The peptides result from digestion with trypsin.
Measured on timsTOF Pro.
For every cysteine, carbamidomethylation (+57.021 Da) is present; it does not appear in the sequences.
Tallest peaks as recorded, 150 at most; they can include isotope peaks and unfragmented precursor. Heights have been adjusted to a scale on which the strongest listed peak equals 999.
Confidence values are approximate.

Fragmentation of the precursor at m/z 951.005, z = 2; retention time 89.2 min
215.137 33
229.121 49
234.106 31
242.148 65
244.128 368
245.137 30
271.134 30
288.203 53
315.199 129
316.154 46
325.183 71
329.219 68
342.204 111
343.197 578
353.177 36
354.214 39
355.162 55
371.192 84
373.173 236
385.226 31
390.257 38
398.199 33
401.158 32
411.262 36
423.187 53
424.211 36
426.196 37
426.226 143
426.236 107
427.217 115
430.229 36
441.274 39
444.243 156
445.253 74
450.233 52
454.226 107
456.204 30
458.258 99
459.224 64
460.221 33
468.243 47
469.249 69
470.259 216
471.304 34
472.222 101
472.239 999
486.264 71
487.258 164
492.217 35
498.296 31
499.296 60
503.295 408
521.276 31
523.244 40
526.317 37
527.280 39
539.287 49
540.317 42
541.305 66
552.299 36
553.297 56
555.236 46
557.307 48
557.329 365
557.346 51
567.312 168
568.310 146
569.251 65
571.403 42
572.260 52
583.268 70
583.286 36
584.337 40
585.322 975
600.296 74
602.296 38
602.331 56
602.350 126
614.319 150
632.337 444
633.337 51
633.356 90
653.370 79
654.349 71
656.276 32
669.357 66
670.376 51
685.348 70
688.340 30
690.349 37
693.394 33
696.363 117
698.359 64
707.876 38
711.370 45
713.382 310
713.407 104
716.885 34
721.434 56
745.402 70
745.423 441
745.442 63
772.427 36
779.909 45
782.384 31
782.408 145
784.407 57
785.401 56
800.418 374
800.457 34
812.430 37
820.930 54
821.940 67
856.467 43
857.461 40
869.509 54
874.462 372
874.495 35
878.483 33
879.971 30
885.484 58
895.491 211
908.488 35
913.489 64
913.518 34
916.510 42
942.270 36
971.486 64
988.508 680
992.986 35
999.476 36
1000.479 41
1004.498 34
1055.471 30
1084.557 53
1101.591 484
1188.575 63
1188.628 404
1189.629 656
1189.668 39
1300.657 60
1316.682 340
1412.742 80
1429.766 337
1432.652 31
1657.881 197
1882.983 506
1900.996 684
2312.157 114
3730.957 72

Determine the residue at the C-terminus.
Residue: arginine (R).

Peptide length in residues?
Number of residues: 17.

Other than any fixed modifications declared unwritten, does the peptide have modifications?
Modifications to report: none.

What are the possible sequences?
SGVVELQSLNELENTIR 0.99

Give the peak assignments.
* 215.14 = int(TI)
* 229.12 = int(VE)
* 242.15 = int(LQ)
* 244.13 = b3+
* 288.20 = y2+
* 325.18 = b4-H2O+
* 342.20 = int(VEL)
* 343.20 = b4+
* 371.19 = int(ELQ)
* 441.27 = int(VVEL)
* 444.24 = a5+
* 454.23 = b5-H2O+
* 470.26 = int(VELQ)
* 472.24 = b5+
* 486.26 = y4-NH3+
* 503.30 = y4+
* 557.33 = a6+
* 567.31 = b6-H2O+
* 585.32 = b6+
* 614.32 = y5-H2O+
* 632.34 = y5+
* 633.34 = y5+ isotope
* 696.36 = b7-NH3+
* 713.38 = b7+
* 745.42 = y6+
* 779.91 = y13++
* 782.41 = b8-H2O+
* 800.42 = b8+
* 820.93 = y14-NH3++
* 874.46 = y7+
* 895.49 = b9-H2O+
* 913.49 = b9+
* 971.49 = y8-NH3+
* 988.51 = y8+
* 1084.56 = y9-NH3+
* 1101.59 = y9+
* 1188.63 = y10+
* 1316.68 = y11+
* 1412.74 = y12-NH3+
* 1429.77 = y12+
* 1657.88 = y14+
* 1901.00 = parent+